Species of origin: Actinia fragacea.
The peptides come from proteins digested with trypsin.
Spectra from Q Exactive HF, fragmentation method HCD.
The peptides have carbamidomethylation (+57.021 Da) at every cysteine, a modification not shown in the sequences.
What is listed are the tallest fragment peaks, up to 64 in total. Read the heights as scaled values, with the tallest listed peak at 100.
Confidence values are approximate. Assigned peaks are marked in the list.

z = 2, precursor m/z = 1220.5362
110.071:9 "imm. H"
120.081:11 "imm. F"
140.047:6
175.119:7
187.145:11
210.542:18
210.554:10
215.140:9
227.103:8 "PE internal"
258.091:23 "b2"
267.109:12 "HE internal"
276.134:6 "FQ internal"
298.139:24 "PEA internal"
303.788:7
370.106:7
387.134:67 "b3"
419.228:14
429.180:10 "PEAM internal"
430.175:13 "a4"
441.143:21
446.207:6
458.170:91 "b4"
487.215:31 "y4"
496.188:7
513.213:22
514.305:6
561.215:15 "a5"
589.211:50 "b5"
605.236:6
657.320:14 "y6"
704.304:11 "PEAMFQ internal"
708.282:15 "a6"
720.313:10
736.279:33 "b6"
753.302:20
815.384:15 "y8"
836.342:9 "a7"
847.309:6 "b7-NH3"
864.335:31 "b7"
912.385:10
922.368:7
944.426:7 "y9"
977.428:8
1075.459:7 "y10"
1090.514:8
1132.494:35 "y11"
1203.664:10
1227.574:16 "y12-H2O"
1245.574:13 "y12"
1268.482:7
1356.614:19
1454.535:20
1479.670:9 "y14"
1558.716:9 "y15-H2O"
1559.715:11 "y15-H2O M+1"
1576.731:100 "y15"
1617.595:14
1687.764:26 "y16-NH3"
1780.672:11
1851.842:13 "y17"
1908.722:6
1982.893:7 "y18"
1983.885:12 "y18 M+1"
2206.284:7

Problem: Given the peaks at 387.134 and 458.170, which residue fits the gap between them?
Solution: Observed difference: 71.036. Matching residue: alanine (A). Residue mass: 71.037.

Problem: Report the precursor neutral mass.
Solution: 2439.058 Da; that is (m/z − 1.00728) times 2.

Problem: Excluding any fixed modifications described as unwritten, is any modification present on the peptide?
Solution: Nope.

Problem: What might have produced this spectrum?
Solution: CPEAMFQPSFLGMESAGIHETT
Chance of being right: 0.99

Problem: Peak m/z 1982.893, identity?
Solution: The annotation at m/z 1982.893 is y18, which stands for the last 18 residues (MFQPSFLGMESAGIHETT), charge 1+.